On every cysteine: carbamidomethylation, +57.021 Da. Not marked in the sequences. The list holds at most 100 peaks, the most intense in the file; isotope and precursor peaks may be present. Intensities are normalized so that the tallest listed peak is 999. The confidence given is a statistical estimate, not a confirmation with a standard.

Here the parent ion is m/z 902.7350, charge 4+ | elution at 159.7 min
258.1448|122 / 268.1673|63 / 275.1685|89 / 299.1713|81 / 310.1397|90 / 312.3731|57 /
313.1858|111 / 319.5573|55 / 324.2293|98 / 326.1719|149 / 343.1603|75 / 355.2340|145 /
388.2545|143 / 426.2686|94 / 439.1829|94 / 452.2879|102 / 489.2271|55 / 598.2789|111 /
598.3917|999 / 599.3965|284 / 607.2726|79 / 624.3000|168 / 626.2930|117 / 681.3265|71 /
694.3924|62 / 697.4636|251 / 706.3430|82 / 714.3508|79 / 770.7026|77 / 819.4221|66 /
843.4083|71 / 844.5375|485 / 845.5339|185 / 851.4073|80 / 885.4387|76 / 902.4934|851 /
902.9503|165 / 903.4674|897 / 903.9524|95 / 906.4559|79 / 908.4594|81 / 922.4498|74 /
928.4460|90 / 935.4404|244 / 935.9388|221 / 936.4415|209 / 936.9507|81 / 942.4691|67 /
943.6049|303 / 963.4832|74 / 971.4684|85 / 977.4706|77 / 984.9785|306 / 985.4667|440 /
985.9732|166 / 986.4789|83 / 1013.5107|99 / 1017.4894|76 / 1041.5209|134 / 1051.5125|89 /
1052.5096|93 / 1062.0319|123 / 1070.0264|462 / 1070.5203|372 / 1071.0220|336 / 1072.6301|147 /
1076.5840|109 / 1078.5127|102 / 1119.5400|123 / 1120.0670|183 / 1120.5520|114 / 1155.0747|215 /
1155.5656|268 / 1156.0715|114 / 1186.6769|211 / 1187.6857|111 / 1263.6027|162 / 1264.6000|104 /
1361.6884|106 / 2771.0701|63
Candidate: DPIYHSTYTGKPPDEPAVLGVALNEVFVPLLQK (0.99)
Formula: C168H259N39O49
Monoisotopic mass: 3606.8974 Da
Error: +3.7 ppm
Explained intensity: 55%
Bonds covered: 19 of 32
Source protein: 3-octaprenyl-4-hydroxybenzoate carboxy-lyase (ubiD, Q1LJV5)
Measured neutral mass: 3606.911 Da
Fragment ions: 258.1448 y2-NH3, 268.1673 internal PAV, 275.1685 y2, 299.1713 internal ALN, 310.1397 internal PPD, 324.2293 internal PLL, 326.1719 b3, 343.1603 internal NEV, 355.2340 internal LLQ, 388.2545 y3, 439.1829 internal PPDE, 452.2879 internal PLLQ, 489.2271 b4, 598.3917 y5, 599.3965 y5+i, 607.2726 internal PPDEPA, 626.2930 b5, 697.4636 y6, 844.5375 y7, 845.5339 y7+i, 851.4073 b15^2, 935.4404 b17^2, 935.9388 b17^2+i, 936.4415 b17^2+2i, 936.9507 b17^2+3i, 943.6049 y8, 984.9785 b18^2, 1041.5209 b19^2, 1070.0264 b20^2, 1070.5203 b20^2+i, 1071.0220 b20^2+2i, 1072.6301 y9, 1119.5400 b21^2, 1155.0747 b22^2, 1186.6769 y10, 1187.6857 y10+i, 1263.6027 b11, 1264.6000 b11+i

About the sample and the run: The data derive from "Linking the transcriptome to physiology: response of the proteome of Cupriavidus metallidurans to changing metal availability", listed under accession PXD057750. The specimen is from Cupriavidus metallidurans CH34. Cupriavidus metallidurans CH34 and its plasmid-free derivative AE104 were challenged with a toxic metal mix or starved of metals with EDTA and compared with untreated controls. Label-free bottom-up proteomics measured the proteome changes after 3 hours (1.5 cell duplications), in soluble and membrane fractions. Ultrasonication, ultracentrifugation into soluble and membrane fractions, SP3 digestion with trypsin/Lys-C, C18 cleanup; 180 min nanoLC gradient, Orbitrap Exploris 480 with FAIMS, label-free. Sample details: medium: Tris-buffered mineral salt medium with sodium gluconate. Digest: trypsin. Spectra from Orbitrap Exploris 480, fragmentation method HCD.